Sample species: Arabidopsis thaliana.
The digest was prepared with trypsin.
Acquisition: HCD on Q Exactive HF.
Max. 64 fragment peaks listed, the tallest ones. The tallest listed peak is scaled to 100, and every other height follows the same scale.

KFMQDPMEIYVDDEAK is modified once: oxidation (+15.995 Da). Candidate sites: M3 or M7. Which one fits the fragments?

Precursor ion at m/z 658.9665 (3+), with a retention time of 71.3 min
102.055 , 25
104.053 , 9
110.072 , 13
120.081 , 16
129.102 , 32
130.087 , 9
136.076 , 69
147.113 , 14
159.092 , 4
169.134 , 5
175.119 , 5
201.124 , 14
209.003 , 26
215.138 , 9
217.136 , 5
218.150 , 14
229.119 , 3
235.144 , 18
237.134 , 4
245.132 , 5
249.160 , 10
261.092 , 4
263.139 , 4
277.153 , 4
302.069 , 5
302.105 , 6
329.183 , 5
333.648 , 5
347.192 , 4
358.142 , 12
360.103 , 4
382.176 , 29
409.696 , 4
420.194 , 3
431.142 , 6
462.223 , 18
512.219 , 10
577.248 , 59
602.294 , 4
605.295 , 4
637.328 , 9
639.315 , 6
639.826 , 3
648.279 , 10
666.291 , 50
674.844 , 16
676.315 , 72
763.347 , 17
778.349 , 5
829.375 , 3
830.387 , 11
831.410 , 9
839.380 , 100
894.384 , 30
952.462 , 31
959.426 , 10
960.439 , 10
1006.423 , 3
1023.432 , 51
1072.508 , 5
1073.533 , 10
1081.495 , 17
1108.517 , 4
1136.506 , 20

b6^2 at 382.176, b5 at 666.291 and b6 at 763.347 will fit M3 but will not fit M7. The modified residue is M3: KFM[Oxidation]QDPMEIYVDDEAK.

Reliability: 0.99
Peak labels: 102.055 (E immonium), 104.053 (M immonium), 120.081 (F immonium), 129.102 (y1-H2O), 130.087 (y1-NH3), 136.076 (Y immonium), 147.113 (y1), 201.124 (y2-NH3), 218.150 (y2), 235.144 (YV-CO internal), 249.160 (IY-CO internal), 261.092 (ME internal), 263.139 (YV internal), 277.153 (IY internal), 329.183 (y3-H2O), 333.648 (b5^2), 347.192 (y3), 358.142 (PME internal), 360.103 (DDE internal), 382.176 (b6^2), 420.194 (y7^2), 431.142 (DDEA internal), 462.223 (y4), 512.219 (b8^2), 577.248 (y5), 602.294 (b5-CH4SO), 648.279 (b5-H2O), 666.291 (b5), 676.315 (y6), 763.347 (b6), 830.387 (b7-CH4SO), 839.380 (y7), 894.384 (b7), 952.462 (y8), 959.426 (b8-CH4SO), 1023.432 (b8), 1072.508 (b9-CH4SO), 1081.495 (y9), 1108.517 (a9), 1136.506 (b9)